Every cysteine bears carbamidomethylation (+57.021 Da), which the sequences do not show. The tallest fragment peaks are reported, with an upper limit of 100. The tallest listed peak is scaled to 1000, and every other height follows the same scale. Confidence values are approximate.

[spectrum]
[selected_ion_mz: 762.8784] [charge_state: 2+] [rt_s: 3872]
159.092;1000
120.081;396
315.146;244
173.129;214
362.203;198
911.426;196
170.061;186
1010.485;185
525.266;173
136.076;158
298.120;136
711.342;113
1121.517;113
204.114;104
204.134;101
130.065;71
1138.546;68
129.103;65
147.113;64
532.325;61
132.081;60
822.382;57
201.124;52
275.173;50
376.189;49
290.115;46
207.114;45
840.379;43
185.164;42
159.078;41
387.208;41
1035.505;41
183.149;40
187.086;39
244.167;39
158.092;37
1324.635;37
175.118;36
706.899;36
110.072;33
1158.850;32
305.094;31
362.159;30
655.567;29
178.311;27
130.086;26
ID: SLWQVAEWYSAGK 99%
Formula: C72H101N17O20
Error: +0.9 ppm
Bonds covered: 11 of 12
Assignments: {"147.113": "y(1)+", "204.134": "y(2)+", "275.173": "y(3)+", "362.203": "y(4)+", "525.266": "y(5)+", "711.342": "y(6)+", "840.379": "y(7)+", "911.426": "y(8)+", "1010.485": "y(9)+", "1138.546": "y(10)+", "1324.635": "y(11)+", "201.124": "b(2)+", "387.208": "b(3)+", "129.103": "y(1)-H2O+", "130.086": "y(1)-NH3+", "822.382": "y(7)-H2O+", "1121.517": "y(10)-NH3+", "173.129": "a(2)+", "159.078": "int(SA)", "315.146": "int(WQ)", "136.076": "immonium Y", "159.092": "immonium W"}

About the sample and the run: The sample was prepared from Sordaria macrospora. Sample conditions: genotype: wild type; medium: SWG medium. Digestion was done with trypsin. Fragmentation was carried out by HCD, with Q Exactive HF as the instrument.